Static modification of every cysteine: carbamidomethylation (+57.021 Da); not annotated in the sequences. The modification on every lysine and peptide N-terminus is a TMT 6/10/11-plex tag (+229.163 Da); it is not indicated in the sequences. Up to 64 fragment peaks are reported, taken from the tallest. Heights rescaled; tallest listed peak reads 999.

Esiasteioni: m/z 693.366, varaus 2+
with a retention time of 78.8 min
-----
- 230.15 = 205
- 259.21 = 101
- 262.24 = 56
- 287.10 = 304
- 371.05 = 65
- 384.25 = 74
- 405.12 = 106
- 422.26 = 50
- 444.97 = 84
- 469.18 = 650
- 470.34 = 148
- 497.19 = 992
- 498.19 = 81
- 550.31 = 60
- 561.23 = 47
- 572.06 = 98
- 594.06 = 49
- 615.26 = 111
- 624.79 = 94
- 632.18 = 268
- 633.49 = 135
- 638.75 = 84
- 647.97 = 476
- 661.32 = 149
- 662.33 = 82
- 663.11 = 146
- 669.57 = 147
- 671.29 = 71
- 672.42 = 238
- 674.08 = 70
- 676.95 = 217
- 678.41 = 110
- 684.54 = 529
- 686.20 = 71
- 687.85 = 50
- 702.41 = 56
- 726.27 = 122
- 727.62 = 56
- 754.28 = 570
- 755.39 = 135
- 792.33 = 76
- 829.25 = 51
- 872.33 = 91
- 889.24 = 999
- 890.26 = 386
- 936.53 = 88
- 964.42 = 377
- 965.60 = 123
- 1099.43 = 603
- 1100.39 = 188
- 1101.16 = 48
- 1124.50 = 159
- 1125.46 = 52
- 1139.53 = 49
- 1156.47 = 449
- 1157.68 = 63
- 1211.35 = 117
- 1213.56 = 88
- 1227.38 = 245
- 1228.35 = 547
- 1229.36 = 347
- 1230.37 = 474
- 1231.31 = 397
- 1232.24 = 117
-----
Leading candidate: GPLPCPLCSR
Match probability: 0.99
Modified residues: only the fixed ones; Chemical formula: C56[13C]4H101N16[15N]O16S2; Intensity explained: 55%; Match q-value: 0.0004
Annotation:
-----
- 230.15 = 205 <unknown>
- 259.21 = 101 <a1>
- 262.24 = 56 <unknown>
- 287.10 = 304 <b1>
- 371.05 = 65 <unknown>
- 384.25 = 74 <b2>
- 405.12 = 106 <y3-NH3>
- 422.26 = 50 <y3>
- 444.97 = 84 <unknown>
- 469.18 = 650 <a3>
- 470.34 = 148 <unknown>
- 497.19 = 992 <b3>
- 498.19 = 81 <b3 13C>
- 550.31 = 60 <y9^2>
- 561.23 = 47 <unknown>
- 572.06 = 98 <unknown>
- 594.06 = 49 <unknown>
- 615.26 = 111 <y5-NH3>
- 624.79 = 94 <unknown>
- 632.18 = 268 <y5>
- 633.49 = 135 <unknown>
- 638.75 = 84 <unknown>
- 647.97 = 476 <unknown>
- 661.32 = 149 <unknown>
- 662.33 = 82 <unknown>
- 663.11 = 146 <unknown>
- 669.57 = 147 <unknown>
- 671.29 = 71 <unknown>
- 672.42 = 238 <unknown>
- 674.08 = 70 <unknown>
- 676.95 = 217 <unknown>
- 678.41 = 110 <unknown>
- 684.54 = 529 <parent-H2O^2>
- 686.20 = 71 <unknown>
- 687.85 = 50 <unknown>
- 702.41 = 56 <unknown>
- 726.27 = 122 <a5>
- 727.62 = 56 <unknown>
- 754.28 = 570 <b5>
- 755.39 = 135 <b5 13C>
- 792.33 = 76 <y6>
- 829.25 = 51 <unknown>
- 872.33 = 91 <y7-NH3>
- 889.24 = 999 <y7>
- 890.26 = 386 <y7 13C>
- 936.53 = 88 <unknown>
- 964.42 = 377 <b7>
- 965.60 = 123 <b7 13C>
- 1099.43 = 603 <y9>
- 1100.39 = 188 <y9 13C>
- 1101.16 = 48 <unknown>
- 1124.50 = 159 <b8>
- 1125.46 = 52 <b8 13C>
- 1139.53 = 49 <unknown>
- 1156.47 = 449 <unknown>
- 1157.68 = 63 <unknown>
- 1211.35 = 117 <b9>
- 1213.56 = 88 <unknown>
- 1227.38 = 245 <unknown>
- 1228.35 = 547 <unknown>
- 1229.36 = 347 <unknown>
- 1230.37 = 474 <unknown>
- 1231.31 = 397 <unknown>
- 1232.24 = 117 <unknown>
-----

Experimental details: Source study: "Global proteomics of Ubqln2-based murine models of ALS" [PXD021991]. Species listed for the study: Homo sapiens and Mus musculus. The sample: material: hippocampus; tmt channels: Ubqln2 knockout and wild type littermates mixed; method: TMT10-plex SPS-MS3, Orbitrap Fusion; fraction: 10. Protease used: trypsin. MS2 fragmentation method: CID. Low-resolution MS/MS; allow 0.5 m/z on fragment masses.